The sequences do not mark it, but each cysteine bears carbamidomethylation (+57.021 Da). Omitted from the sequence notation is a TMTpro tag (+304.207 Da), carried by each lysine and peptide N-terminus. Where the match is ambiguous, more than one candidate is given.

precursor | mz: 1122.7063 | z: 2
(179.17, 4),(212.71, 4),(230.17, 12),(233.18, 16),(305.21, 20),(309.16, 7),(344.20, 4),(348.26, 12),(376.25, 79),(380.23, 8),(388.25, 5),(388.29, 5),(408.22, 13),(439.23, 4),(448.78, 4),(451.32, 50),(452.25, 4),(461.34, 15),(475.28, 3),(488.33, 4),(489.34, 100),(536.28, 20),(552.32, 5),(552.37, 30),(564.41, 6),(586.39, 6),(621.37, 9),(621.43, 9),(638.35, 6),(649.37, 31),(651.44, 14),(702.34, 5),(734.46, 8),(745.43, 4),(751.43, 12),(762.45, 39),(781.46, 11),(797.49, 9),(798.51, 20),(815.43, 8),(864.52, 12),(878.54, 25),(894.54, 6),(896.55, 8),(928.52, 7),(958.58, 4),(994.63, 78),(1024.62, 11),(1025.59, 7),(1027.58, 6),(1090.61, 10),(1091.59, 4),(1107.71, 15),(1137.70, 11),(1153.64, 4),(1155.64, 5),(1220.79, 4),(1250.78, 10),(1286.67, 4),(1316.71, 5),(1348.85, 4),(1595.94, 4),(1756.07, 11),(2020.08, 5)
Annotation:
b2: 489.34
b1: 376.25
y6: 994.63
y1: 451.32
int. PPNVQI: 649.37
y2: 552.37
y13^2: 878.54
y4: 798.51
int. PPNVQ: 536.28
tag ion: 305.21
y7: 1107.71
a2: 461.34
y3: 651.44
int. PPNV: 408.22
a1: 348.26
b8: 1137.70
y13: 1756.07
b7: 1024.62
b9: 1250.78
b5: 797.49
b6: 896.55
int. PPN: 309.16
b3: 586.39
int. PNVQI: 552.32
y8: 1220.79
int. PNVQ: 439.23
int. PVF: 344.20
y9: 1348.85
Peptide call: ALPPNVQIIPVFVTK (almost certain)
Molecular formula: C95[13C]14H180N20[15N]4O25
Theoretical neutral mass: 2243.3903 Da
Matched intensity: 70%
Cleavages seen: 12 of 14
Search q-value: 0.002
Protein: BLOC-3 complex member HPS4 (HPS4, Q9NQG7)
Location: 238-252
Taxon: Homo sapiens
Precursor neutral mass: 2243.398 Da
Termini: one end was not made by the enzyme
Order not fixed by the main ion series: P4-N5, P10-V11

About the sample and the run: The sample originates from Homo sapiens. Sample conditions: material: cells; health: childhood B cell precursor acute lymphoblastic leukemia; extract: soluble protein after heat treatment; fraction: 56. Protease for the digest: trypsin. How were the spectra acquired? On Q Exactive HF, using HCD.